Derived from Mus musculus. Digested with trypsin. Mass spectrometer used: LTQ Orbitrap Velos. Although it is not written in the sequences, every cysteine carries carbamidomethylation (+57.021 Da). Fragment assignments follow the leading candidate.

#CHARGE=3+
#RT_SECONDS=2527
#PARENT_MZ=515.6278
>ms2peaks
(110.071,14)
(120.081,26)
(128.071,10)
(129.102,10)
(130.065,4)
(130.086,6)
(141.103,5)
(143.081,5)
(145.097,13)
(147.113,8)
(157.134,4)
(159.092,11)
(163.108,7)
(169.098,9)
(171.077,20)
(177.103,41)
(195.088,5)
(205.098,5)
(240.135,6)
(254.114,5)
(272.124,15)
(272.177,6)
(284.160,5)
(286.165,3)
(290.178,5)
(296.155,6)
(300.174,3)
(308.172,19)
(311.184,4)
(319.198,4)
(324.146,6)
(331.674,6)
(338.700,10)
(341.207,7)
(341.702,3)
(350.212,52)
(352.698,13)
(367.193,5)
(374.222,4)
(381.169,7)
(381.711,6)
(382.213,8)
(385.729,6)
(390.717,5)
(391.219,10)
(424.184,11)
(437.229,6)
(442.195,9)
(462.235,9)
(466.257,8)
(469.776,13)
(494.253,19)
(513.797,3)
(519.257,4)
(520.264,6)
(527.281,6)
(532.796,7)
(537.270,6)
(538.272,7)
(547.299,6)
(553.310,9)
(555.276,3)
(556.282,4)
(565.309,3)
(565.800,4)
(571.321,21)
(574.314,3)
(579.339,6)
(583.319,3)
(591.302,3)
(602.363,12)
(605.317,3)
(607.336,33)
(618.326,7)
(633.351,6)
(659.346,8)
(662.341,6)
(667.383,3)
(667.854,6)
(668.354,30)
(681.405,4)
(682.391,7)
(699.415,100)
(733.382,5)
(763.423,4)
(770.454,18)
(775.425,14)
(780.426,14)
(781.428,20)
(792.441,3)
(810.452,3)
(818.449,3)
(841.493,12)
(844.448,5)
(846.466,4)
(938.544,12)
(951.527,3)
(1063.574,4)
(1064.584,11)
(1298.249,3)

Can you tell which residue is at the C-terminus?
K, that is, lysine.

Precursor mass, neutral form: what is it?
It comes to 1543.862 Da, via (m/z − 1.00728) × 3.

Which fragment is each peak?
147.113 = y1 +K | 602.363 = y5 | 699.415 = y6 +P | 350.212 = y6++ | 770.454 = y7 +A | 385.729 = y7++ | 841.493 = y8 +A | 938.544 = y9 +P | 469.776 = y9++ | 308.172 = b3 +LGH | 494.253 = b4 +W | 607.336 = b5 +L | 352.698 = b6++ +P | 775.425 = b7 +A | 846.466 = b8 +A | 129.102 = y1-H2O | 130.086 = y1-NH3 | 681.405 = y6-H2O | 682.391 = y6-NH3 | 341.207 = y6-H2O++ | 341.702 = y6-NH3++ | 466.257 = a4 | 579.339 = a5 | 240.135 = int. PAA | 311.184 = int. PGR | 381.169 = int. GHW | 437.229 = int. HWL | 553.310 = int. PGRLE | 110.071 = immonium H | 159.092 = immonium W

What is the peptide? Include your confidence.
1) LGHWLPAAPGRLEK (confident, 99%)

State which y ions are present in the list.
y1, y5, y6, y7, y8 and y9.

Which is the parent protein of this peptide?
EMILIN-1 (Emilin1, Q99K41), residues 436 to 449.